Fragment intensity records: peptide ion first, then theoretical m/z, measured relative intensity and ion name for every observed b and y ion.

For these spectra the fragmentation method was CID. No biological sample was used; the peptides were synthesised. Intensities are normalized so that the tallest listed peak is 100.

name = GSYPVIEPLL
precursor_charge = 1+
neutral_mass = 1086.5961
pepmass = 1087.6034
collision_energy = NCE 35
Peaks
746.372  100 "b7"
780.487  73 "y7"
956.509  46 "b9"
943.550  23 "y8"
471.281  17 "y4"
342.239  15 "y3"
584.365  11 "y5"
617.329  11 "b6"
504.245  4 "b5"
843.425  4 "b8"
683.434  3 "y6"

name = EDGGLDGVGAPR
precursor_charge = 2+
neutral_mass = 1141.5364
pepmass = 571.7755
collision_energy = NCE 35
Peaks
400.230  100 "y4"
272.172  42 "y2"
671.347  41 "y7"
556.320  40 "y6"
343.209  19 "y3"
743.321  16 "b8"
871.379  11 "b10"
898.474  10 "y10"
499.299  9 "y5"
472.204  7 "b5"
784.431  7 "y8"
587.231  6 "b6"
800.342  5 "b9"
449.741  4 "y10 2+"
841.453  4 "y9"
175.119  3 "y1"
359.120  3 "b4"
245.077  2 "b2"
507.254  1 "y11 2+"

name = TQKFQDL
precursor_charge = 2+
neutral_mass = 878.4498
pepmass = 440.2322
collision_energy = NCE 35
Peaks
650.351  100 "y5"
375.187  63 "y3"
230.114  40 "b2"
633.336  37 "b5"
247.129  25 "y2"
748.362  17 "b6"
522.256  10 "y4"
358.208  7 "b3"
389.708  7 "y6 2+"
505.277  7 "b4"
778.409  5 "y6"
132.102  3 "y1"

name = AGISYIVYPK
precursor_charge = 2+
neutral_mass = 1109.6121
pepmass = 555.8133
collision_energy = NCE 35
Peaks
407.229  100 "y3"
704.398  64 "b7"
869.477  61 "y7"
492.245  28 "b5"
619.381  27 "y5"
782.445  26 "y6"
506.297  24 "y4"
867.461  21 "b8"
244.166  19 "y2"
605.329  13 "b6"
242.150  8 "b3"
329.182  8 "b4"
520.295  5 "y9 2+"
982.561  5 "y8"
964.514  4 "b9"
435.242  1 "y7 2+"
1039.582  1 "y9"

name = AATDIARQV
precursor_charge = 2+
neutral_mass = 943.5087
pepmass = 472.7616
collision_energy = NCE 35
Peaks
402.246  100 "y3"
414.222  62 "b8 2+"
699.378  30 "b7"
827.437  21 "b8"
586.367  20 "y5"
802.442  20 "y7"
359.156  19 "b4"
543.277  19 "b6"
701.394  18 "y6"
246.145  12 "y2"
244.129  8 "b3"
143.081  4 "b2"
437.243  4 "y8 2+"
350.193  2 "b7 2+"

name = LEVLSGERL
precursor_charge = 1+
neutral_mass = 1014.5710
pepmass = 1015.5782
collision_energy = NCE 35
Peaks
902.494  100 "y8"
773.452  54 "y7"
884.484  16 "b8"
342.202  2 "b3"
474.267  2 "y4"
561.299  2 "y5"
674.383  2 "y6"
288.203  1 "y2"
728.383  1 "b7"

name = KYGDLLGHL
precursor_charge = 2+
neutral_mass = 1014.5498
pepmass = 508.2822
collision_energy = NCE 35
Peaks
887.462  100 "y8"
442.735  87 "b8 2+"
724.399  54 "y7"
747.404  31 "b7"
552.350  24 "y5"
326.182  20 "y3"
464.214  20 "b4"
690.382  19 "b6"
884.462  15 "b8"
439.266  12 "y4"
269.161  11 "y2"
292.166  7 "b2"
577.298  5 "b5"
667.377  5 "y6"
444.235  4 "y8 2+"
220.137  2 "y4 2+"
349.187  2 "b3"

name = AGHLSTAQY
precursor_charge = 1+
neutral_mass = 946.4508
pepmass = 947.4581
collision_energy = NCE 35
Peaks
766.384  100 "b8"
638.326  61 "b7"
819.400  31 "y7"
379.209  15 "b4"
567.289  15 "b6"
466.241  8 "b5"
682.341  6 "y6"
569.257  3 "y5"

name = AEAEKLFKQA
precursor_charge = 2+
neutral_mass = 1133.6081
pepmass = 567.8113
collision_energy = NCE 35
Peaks
523.287  100 "b9 2+"
467.771  43 "y8 2+"
532.293  28 "y9 2+"
917.509  24 "b8"
201.087  16 "b2"
789.414  12 "b7"
493.277  11 "y4"
529.262  9 "b5"
934.536  9 "y8"
642.346  8 "b6"
218.114  7 "y2"
459.258  7 "b8 2+"
606.361  6 "y5"
734.456  6 "y6"
346.208  5 "y3"
401.167  5 "b4"
863.499  5 "y7"
367.732  3 "y6 2+"
432.253  3 "y7 2+"
272.124  2 "b3"
321.676  1 "b6 2+"

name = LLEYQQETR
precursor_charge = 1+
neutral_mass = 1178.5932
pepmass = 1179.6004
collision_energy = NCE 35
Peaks
824.390  100 "y6"
953.432  7 "y7"
775.398  5 "b6"
904.441  5 "b7"
1005.489  4 "b8"
533.268  3 "y4"
647.340  3 "b5"
661.326  3 "y5"
405.209  2 "y3"
1066.516  2 "y8"
356.218  1 "b3"
519.281  1 "b4"

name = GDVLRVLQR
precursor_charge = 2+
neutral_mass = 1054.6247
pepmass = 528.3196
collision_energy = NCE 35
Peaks
442.295  100 "y7 2+"
881.520  7 "b8"
515.330  5 "y4"
175.119  3 "y1"
416.262  3 "y3"
753.462  3 "b7"
272.124  2 "b3"
499.809  2 "y8 2+"
541.309  2 "b5"
303.178  1 "y2"
640.378  1 "b6"